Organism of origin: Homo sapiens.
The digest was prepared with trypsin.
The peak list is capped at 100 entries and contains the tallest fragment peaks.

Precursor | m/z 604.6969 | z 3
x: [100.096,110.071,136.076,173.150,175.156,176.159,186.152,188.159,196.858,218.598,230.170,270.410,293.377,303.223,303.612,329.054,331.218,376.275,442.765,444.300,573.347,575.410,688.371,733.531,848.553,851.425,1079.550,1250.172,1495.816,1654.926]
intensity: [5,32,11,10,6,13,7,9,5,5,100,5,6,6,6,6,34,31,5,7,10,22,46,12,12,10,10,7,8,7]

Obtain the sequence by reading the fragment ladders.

A precursor at m/z 604.6969 with charge 3+ means a neutral mass of 1811.069 Da.

y fragments, read from the C-terminus, starting with one water and one proton (19.018):
y1 376.275: +357.257 = K(+229.16)
y2 733.531: +357.256 = K(+229.16)
y3 848.553: +115.022 = D
From the last y ion to the whole peptide (MH+): 963.52 = an unresolved gap

b ladder as read from the N-terminus, with a proton (1.007) as the base:
b1 331.218: +330.211 = T with the terminal +229.16
b2 444.300: +113.082 = L/I
b3 573.347: +129.047 = E
b4 688.371: +115.024 = D
b5 851.425: +163.054 = Y
b7 1079.550: +228.125 = a gap (could be D + L/I, or E + V, in either order)
From the final b ion to the whole peptide (MH+ minus water): 714.52 = tentatively K(+229.16) + K(+229.16)

Between the cleavages of b 851.425 and y 848.553, by the precursor mass: 113.11 = L/I

The spectrum is assigned to [TMT6plex]-TIEDYIDK[TMT6plex]K[TMT6plex], calculated mass 1811.065 Da. Telling L from I takes more than these masses.

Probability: 99%
Peak identities: 136.076: imm Y | 230.170: cleaved tag | 303.223: a1 | 331.218: b1 | 376.275: y1 | 444.300: b2 | 573.347: b3 | 688.371: b4 | 733.531: y2 | 848.553: y3 | 851.425: b5 | 1079.550: b7